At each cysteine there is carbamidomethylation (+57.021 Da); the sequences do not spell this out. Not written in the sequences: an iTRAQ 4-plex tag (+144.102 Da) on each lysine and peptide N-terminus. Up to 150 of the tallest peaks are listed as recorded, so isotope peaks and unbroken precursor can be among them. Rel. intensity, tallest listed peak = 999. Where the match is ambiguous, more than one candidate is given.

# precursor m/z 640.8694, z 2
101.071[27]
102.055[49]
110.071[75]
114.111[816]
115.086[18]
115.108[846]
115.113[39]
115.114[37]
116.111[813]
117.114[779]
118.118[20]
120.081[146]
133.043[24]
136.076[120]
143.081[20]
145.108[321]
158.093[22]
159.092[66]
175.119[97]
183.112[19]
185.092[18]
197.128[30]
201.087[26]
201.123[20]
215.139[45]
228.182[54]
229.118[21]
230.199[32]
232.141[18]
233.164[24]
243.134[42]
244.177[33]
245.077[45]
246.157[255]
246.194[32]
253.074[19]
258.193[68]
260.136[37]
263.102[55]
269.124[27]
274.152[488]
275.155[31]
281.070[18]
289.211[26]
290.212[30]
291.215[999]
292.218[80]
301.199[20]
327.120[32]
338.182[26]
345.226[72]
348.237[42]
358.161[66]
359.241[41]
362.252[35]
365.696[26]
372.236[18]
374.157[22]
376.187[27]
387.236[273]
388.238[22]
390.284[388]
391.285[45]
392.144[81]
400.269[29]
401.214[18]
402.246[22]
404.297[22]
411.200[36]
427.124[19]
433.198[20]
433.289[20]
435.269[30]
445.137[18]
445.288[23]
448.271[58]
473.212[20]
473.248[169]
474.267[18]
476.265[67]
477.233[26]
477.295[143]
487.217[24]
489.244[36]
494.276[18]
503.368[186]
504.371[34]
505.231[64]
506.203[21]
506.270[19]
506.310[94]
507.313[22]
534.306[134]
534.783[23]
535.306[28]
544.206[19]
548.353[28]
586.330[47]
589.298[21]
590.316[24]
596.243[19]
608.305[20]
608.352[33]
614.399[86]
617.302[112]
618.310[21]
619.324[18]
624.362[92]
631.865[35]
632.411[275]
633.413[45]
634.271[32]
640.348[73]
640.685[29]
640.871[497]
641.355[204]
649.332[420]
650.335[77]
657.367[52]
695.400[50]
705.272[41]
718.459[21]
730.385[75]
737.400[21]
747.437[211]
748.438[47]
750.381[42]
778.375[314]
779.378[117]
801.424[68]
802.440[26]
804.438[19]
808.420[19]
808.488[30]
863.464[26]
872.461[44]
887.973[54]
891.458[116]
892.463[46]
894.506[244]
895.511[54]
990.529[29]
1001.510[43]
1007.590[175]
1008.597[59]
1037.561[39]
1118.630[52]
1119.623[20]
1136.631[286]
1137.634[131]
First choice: ELFDELVK (confidence 99%)
Calculated mass: 1279.7267 Da
Precursor mass error: -1.9 ppm
Matched intensity: 72%
Backbone bonds with an ion: 7 of 7
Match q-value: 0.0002
Species: Mus musculus
Marked peaks: 102.06 is immonium E, 114.11 is reporter, 115.11 is reporter, 115.11 is reporter, 115.11 is reporter, 116.11 is reporter, 117.11 is reporter, 118.12 is reporter isotope, 120.08 is immonium F, 145.11 is cleaved tag, 215.14 is EL-CO internal, 243.13 is EL internal, 245.08 is DE internal, 246.16 is a1, 263.10 is FD internal, 274.15 is b1, 275.16 is b1 isotope, 291.22 is y1, 292.22 is y1 isotope, 358.16 is DEL internal, 359.24 is a2, 376.19 is LFD internal, 387.24 is b2, 388.24 is b2 isotope, 390.28 is y2, 391.29 is y2 isotope, 392.14 is FDE internal, 503.37 is y3, 504.37 is y3 isotope, 505.23 is LFDE internal, 506.31 is a3, 507.31 is a3 isotope, 534.31 is b3, 535.31 is b3 isotope, 614.40 is y4-H2O, 631.87 is prec-H2O++, 632.41 is y4, 633.41 is y4 isotope, 640.87 is prec++, 649.33 is b4, 650.34 is b4 isotope, 747.44 is y5, 748.44 is y5 isotope, 750.38 is a5, 778.38 is b5, 779.38 is b5 isotope, 863.46 is a6, 891.46 is b6, 892.46 is b6 isotope, 894.51 is y6, 895.51 is y6 isotope, 990.53 is b7, 1007.59 is y7, 1008.60 is y7 isotope

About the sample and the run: The origin of the sample is Mus musculus. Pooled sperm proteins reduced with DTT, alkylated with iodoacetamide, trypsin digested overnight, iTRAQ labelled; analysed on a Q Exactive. Sample details: material: sperm; itraq mix: Cmtm4 knockout and wild type. Protease: trypsin. Acquired on Q Exactive.